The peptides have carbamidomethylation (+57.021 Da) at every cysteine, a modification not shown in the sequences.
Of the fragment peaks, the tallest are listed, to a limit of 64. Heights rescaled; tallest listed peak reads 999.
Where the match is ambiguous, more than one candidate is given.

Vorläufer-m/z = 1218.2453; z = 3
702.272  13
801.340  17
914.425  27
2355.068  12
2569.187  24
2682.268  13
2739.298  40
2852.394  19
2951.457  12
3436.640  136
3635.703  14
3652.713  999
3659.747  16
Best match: TDPCEVVLGITLEETECHIVNPKPLDQCETR - about even
Observed mass: 3651.714 Da
What each peak is: 2355.068 (y19) | 2569.187 (y21) | 2682.268 (y22) | 2739.298 (y23) | 2852.394 (y24) | 2951.457 (y25) | 3436.640 (y29) | 702.272 (b6) | 801.340 (b7) | 914.425 (b8) | 3652.713 (precursor)

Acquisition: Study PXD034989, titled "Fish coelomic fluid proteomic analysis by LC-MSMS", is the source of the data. Protease used: trypsin. The mass spectrometer used for acquisition was timsTOF Pro.